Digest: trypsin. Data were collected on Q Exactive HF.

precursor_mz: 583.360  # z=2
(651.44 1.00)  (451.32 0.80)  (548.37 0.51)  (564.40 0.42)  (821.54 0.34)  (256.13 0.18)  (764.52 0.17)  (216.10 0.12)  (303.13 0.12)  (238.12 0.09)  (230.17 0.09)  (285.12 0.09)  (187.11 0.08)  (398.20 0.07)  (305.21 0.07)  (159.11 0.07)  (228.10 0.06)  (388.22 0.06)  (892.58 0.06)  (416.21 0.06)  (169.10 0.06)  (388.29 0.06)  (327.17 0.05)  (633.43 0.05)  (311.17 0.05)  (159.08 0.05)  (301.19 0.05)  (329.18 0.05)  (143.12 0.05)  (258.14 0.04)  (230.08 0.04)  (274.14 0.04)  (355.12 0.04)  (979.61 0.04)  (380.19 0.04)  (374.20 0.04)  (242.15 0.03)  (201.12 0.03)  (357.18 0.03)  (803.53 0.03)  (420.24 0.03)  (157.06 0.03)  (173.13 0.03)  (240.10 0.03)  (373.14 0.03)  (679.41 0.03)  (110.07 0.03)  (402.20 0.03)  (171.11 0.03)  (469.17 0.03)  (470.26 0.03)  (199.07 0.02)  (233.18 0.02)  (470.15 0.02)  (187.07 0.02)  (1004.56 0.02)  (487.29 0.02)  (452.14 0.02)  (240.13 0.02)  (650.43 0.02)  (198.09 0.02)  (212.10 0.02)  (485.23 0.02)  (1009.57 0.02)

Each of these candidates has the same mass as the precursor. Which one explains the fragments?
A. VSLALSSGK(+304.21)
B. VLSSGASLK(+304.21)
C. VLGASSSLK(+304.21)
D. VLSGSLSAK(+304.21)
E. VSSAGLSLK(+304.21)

Option: E; peptide: VSSAGLSLK(+304.21). Matched b and y fragment ions: 3 for A, 3 for B, 3 for C, 1 for D and 10 for E.

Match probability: 99%
Assignments:
  451.32 y1 +K(+304.21)
  564.40 y2 +L
  651.44 y3 +S
  764.52 y4 +L
  821.54 y5 +G
  892.58 y6 +A
  979.61 y7 +S
  187.11 b2 +VS
  274.14 b3 +S
  402.20 b5 +AG
  633.43 y3-H2O
  803.53 y5-H2O
  169.10 b2-H2O
  256.13 b3-H2O
  327.17 b4-H2O
  159.11 a2
  374.20 a5
  143.12 GL-CO internal
  159.08 SA internal
  171.11 GL internal
  173.13 LS-CO internal
  198.09 SAG-H2O internal
  201.12 LS internal
  216.10 SAG internal
  240.13 GLS-H2O internal
  242.15 AGL internal
  258.14 GLS internal
  303.13 SSAG internal
  329.18 SAGL internal
  305.21 intact tag